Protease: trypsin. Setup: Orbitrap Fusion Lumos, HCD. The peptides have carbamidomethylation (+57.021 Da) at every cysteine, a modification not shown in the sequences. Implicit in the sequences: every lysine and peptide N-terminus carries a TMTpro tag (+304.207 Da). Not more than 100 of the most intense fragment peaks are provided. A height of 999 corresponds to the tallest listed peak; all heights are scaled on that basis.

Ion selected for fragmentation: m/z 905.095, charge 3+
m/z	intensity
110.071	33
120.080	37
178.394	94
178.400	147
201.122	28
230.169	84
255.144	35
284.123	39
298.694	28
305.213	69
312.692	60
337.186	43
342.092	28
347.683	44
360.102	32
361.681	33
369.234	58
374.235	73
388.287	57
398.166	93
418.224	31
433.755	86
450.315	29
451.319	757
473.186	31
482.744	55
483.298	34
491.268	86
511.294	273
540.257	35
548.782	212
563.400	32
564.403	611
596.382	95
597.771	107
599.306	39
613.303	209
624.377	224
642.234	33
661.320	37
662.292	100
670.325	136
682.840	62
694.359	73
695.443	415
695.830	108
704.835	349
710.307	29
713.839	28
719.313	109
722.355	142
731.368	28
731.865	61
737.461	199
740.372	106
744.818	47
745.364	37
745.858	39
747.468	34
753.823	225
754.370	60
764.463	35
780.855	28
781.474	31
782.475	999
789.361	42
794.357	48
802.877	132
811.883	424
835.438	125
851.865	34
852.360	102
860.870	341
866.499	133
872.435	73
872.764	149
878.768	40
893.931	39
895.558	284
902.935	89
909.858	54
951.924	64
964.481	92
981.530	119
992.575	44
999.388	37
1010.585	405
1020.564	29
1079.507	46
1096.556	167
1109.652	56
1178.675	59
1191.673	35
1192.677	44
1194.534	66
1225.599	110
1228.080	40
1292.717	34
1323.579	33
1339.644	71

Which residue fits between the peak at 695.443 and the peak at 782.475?
That is a gap of 87.032, so it matches serine (S) (residue mass 87.032).

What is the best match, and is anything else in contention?
S(ph)HILEDDENS(ph)VDISMLK
How sure: 99%

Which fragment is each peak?
m/z 110.071: immonium H
m/z 201.122: internal IS
m/z 305.213: whole tag
m/z 312.692: b3-H3PO4²⁺
m/z 342.092: internal EDD-H2O
m/z 360.102: internal EDD
m/z 361.681: b3²⁺
m/z 369.234: b4-H3PO4²⁺
m/z 418.224: b4²⁺
m/z 433.755: b5-H3PO4²⁺
m/z 451.319: y1
m/z 473.186: internal LEDD
m/z 482.744: b5²⁺
m/z 491.268: b6-H3PO4²⁺
m/z 511.294: b2-H3PO4
m/z 540.257: b6²⁺
m/z 548.782: b7-H3PO4²⁺
m/z 564.403: y2
m/z 597.771: b7²⁺
m/z 613.303: b8-H3PO4²⁺
m/z 624.377: b3-H3PO4
m/z 662.292: b8²⁺
m/z 670.325: b9-H3PO4²⁺
m/z 694.359: a3
m/z 695.443: y3
m/z 710.307: b9-H2O²⁺
m/z 719.313: b9²⁺
m/z 722.355: b3
m/z 737.461: b4-H3PO4
m/z 753.823: b10-H3PO4²⁺
m/z 764.463: y4-H2O
m/z 782.475: y4
m/z 835.438: b4
m/z 860.870: b12-H3PO4²⁺
m/z 866.499: b5-H3PO4
m/z 872.435: prec-H3PO4³⁺
m/z 872.764: prec-H3PO4³⁺ iso1
m/z 895.558: y5
m/z 909.858: b12²⁺
m/z 964.481: b5
m/z 981.530: b6-H3PO4
m/z 992.575: y6-H2O
m/z 1010.585: y6
m/z 1079.507: b6
m/z 1096.556: b7-H3PO4
m/z 1109.652: y7
m/z 1178.675: y8-H3PO4
m/z 1194.534: b7
m/z 1225.599: b8-H3PO4
m/z 1292.717: y9-H3PO4
m/z 1323.579: b8
m/z 1339.644: b9-H3PO4

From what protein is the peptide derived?
WD repeat and HMG-box DNA-binding protein 1 (WDHD1, O75717), residues 374 to 390.

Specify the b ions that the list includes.
b3, b4, b5, b6, b7, b8, b9 and b12.

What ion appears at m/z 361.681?
Ion b3²⁺ is the peak at m/z 361.681: the first 3 residues (SHI), charge 2+.

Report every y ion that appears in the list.
y1, y2, y3, y4, y5, y6 and y7.